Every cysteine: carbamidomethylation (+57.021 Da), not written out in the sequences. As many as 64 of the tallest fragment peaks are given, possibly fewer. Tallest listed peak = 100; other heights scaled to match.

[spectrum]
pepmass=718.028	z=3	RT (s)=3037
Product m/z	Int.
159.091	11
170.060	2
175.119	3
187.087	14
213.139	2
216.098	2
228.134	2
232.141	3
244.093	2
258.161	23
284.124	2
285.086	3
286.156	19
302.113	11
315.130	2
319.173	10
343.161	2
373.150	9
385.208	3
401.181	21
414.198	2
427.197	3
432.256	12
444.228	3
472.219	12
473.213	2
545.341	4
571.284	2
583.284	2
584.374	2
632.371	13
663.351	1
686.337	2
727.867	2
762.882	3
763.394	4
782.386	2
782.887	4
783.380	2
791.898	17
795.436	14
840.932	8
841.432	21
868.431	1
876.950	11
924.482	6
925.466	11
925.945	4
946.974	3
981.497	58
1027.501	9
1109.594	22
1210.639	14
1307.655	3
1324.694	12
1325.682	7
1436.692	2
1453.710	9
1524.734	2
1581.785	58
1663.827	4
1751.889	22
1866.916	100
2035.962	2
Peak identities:
mz,ion
175.119,y1 +R
232.141,y2 +G
319.173,y3 +S
432.256,y4 +I
545.341,y5 +I
632.371,y6 +S
795.436,y7 +Y
924.482,y8 +E
981.497,y9 +G
1109.594,y10 +K
1210.639,y11 +T
1324.694,y12 +N
762.882,y14++ +AE
1581.785,y15 +G
840.932,y16++ +V
1751.889,y17 +A
1866.916,y18 +D
286.156,b2 +VW
401.181,b3 +D
472.219,b4 +A
571.284,b5 +V
1307.655,y12-NH3
1436.692,y13-NH3
782.386,y15-H2O++
782.887,y15-NH3++
1663.827,y16-NH3
2035.962,y19-NH3
258.161,a2
216.098,internal NT
228.134,internal AVG
244.093,internal EN
302.113,internal WD
315.130,internal AEN
343.161,internal DAVG
373.150,internal WDA
159.091,imm W
Ranking:
* VWDAVGAENTKGEYSIISGR - high, 99%
Modifications: none | Molecular formula: C94H146N26O32 | Intensity explained: 77% | Backbone bonds with an ion: 17 of 19 | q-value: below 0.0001 | From protein: Anaphase-promoting complex subunit 4-like WD40 domain-containing protein (SMACR_06119, A0A8S8ZWC2) | Order taken from the database: V1-W2, A7-E8

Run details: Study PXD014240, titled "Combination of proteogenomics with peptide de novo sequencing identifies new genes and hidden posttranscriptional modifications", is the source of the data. The sample derives from Sordaria macrospora. The sample: strain: R19027 (wild type); genotype: wild type; genome: PRJNA391581; material: mycelium; time: 7 days; medium: BMM liquid medium; method: trypsin digestion, pH 8. Digested with trypsin.